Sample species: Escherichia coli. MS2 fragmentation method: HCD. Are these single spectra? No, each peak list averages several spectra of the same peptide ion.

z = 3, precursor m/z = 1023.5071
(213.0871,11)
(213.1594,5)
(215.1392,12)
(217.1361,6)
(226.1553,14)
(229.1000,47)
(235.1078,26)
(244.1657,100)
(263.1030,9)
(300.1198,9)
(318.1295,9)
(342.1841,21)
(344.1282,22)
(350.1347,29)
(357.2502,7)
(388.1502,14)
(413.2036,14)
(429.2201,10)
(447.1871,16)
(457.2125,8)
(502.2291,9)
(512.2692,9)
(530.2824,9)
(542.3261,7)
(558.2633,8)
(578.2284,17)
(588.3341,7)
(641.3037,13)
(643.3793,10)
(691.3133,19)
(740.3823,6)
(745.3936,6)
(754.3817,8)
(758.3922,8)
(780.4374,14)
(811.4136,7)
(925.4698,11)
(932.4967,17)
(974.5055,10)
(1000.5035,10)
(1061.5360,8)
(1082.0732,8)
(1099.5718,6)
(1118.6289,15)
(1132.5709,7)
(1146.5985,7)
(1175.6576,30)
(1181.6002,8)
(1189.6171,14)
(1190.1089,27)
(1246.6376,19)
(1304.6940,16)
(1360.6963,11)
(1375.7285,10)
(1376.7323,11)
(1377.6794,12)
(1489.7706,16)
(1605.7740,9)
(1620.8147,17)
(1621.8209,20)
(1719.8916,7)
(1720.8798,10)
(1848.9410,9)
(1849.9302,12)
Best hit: SFDPMISETLVEVMNAEGPQLHTNAIPK - medium; else SFDPMLSETLVEVMNAEGPQLHTNAIPK - very low
Matched peaks (best match): 244.1657 -> y2; 229.1000 -> internal PM; 1175.6576 -> y11; 350.1347 -> b3; 1190.1089 -> y22++ iso1; 235.1078 -> b2; 344.1282 -> internal DPM; 342.1841 -> internal PMI; 1621.8209 -> y15 iso1; 691.3133 -> b6; 1620.8147 -> y15; 578.2284 -> b5; 1304.6940 -> y12; 447.1871 -> b4; 1489.7706 -> y14; 1118.6289 -> y10; 1189.6171 -> y22++; 226.1553 -> y2-H2O; 780.4374 -> y7; 215.1392 -> internal TL; 1849.9302 -> y17 iso1; 1376.7323 -> y13 iso1; 213.0871 -> internal DP; 1375.7285 -> y13; 429.2201 -> internal PMIS; 1720.8798 -> y16 iso1; 643.3793 -> y6; 974.5055 -> y18++; 1848.9410 -> y17; 318.1295 -> internal SET; 263.1030 -> internal FD; 300.1198 -> internal SET-H2O; 558.2633 -> internal PMISE; 457.2125 -> internal DPMI; 542.3261 -> y5; 357.2502 -> y3; 1719.8916 -> y16; 588.3341 -> y11++; 745.3936 -> y14++; 213.1594 -> internal LV